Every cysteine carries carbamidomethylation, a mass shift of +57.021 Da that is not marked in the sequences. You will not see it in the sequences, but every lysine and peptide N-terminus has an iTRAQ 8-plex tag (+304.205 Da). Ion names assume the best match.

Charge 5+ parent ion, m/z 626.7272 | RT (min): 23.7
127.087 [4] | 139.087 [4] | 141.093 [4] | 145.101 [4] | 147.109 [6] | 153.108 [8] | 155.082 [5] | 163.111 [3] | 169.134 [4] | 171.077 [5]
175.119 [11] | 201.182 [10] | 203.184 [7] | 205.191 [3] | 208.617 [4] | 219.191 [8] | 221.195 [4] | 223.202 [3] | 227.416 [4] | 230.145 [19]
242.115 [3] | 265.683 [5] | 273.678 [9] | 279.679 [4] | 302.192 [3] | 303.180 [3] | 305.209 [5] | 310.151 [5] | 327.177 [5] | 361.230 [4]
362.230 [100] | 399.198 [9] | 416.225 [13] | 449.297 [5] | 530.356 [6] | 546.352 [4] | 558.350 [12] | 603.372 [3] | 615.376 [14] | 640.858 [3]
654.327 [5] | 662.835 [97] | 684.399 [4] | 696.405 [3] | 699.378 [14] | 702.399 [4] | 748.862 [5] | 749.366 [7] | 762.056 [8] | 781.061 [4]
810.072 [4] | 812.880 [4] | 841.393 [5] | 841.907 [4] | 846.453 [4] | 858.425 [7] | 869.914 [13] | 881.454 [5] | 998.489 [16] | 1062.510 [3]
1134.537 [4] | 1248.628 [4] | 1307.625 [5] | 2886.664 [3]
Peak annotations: 175.119 [y_1] | 303.180 [y_3] | 416.225 [y_4] | 208.617 [y_4^2] | 699.378 [y_7] | 998.489 [y_10] | 662.835 [y_13^2] | 748.862 [y_15^2] | 812.880 [y_16^2] | 841.393 [y_17^2] | 869.914 [y_18^2] | 762.056 [y_20^3] | 781.061 [y_21^3] | 810.072 [y_22^3] | 362.230 [b_1] | 558.350 [b_3] | 615.376 [b_4] | 702.399 [b_5] | 846.453 [b_7] | 696.405 [b_9^2] | 399.198 [y_4-NH3] | 1307.625 [y_13-NH3] | 654.327 [y_13-NH3^2] | 684.399 [b_5-H2O] | 530.356 [a_3] | 171.077 [internal GP(ox)] | 242.115 [internal P(ox)GA] | 327.177 [internal P(ox)GR] | 546.352 [internal P(ox)K] | 603.372 [internal GP(ox)K] | 749.366 [y_15^2 M+1]
First choice: GPVGSSGP(ox)KGGQGDP(ox)GRP(ox)GEP(ox)GLP(ox)GAR [75%] or another sequence or form [25%]
Observed mass: 3128.600 Da

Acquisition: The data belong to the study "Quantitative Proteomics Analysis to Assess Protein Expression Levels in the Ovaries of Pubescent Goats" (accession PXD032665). The sample originates from Capra hircus. The sample: strain: Anhui white goat; material: ovary; itraq mix: prepubertal and pubertal ovaries. Peptides were produced with trypsin as the protease. Acquisition instrument: Q Exactive HF.